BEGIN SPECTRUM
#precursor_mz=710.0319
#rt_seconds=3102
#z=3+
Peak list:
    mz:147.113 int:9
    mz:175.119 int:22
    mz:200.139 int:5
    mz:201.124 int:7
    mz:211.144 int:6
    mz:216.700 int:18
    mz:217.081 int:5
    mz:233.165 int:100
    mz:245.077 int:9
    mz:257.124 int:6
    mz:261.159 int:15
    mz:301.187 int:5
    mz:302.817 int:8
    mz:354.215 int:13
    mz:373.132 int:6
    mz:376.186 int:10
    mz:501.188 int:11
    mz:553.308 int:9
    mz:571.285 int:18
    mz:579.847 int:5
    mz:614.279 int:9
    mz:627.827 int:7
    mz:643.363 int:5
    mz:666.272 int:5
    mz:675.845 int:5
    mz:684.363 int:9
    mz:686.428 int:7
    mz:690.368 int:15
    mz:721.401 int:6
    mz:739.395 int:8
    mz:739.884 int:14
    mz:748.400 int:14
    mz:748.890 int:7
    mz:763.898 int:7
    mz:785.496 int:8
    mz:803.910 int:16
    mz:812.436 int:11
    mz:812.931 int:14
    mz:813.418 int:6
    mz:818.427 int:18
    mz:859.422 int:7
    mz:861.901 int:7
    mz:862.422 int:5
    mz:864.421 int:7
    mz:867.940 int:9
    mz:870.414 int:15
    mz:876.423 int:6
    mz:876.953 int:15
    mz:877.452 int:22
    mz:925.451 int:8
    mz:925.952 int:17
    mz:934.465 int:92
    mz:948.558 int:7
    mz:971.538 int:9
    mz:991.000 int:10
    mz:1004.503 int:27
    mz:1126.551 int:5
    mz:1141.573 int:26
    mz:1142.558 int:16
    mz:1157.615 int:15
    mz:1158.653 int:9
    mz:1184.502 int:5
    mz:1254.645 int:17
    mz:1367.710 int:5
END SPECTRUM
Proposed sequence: FIDEQQILHWQHYSRK (confidence 99%)
Modifications: none; Error: +4.2 ppm; Explained intensity: 66%; Protein match: Mediator of RNA polymerase II transcription subunit 31 (Med31, Q9CXU1); Location: 96-111; Precursor neutral mass: 2127.074 Da
Labelled peaks: 147.113: y1; 553.308: y4; 690.368: y5; 818.427: y6; 1004.503: y7; 1141.573: y8; 571.285: y8²⁺; 1254.645: y9; 627.827: y9²⁺; 684.363: y10²⁺; 748.400: y11²⁺; 812.436: y12²⁺; 876.953: y13²⁺; 934.465: y14²⁺; 991.000: y15²⁺; 261.159: b2; 376.186: b3; 739.395: y11-H2O²⁺; 739.884: y11-NH3²⁺; 803.910: y12-NH3²⁺; 867.940: y13-H2O²⁺; 925.451: y14-H2O²⁺; 925.952: y14-NH3²⁺; 233.165: a2; 217.081: int. DE-CO; 245.077: int. DE; 257.124: int. QQ; 373.132: int. DEQ; 812.931: y12²⁺ 13C; 877.452: y13²⁺ 13C

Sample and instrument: Sample source (organism): Mus musculus. The study asks which proteins bind ARAF in NRAS-mutated mouse melanoma cells. Endogenous ARAF was immunoprecipitated from ARAF-only cells (BRAF and CRAF double knockout, 5 replicates) and from control cells with shRNA knockdown of ARAF (4 replicates). The immune complexes were compared by label-free quantitative LC-MS/MS. Recorded for this sample: strain: NRAS-mutated mouse melanoma cells; material: cultured melanoma cells; medium: HAM F-12 with 10% fetal bovine serum; extract: anti-ARAF immunoprecipitation, on-bead tryptic digest. Enzyme used for proteolysis: trypsin. Instrument = Q Exactive HF-X; fragmentation = HCD.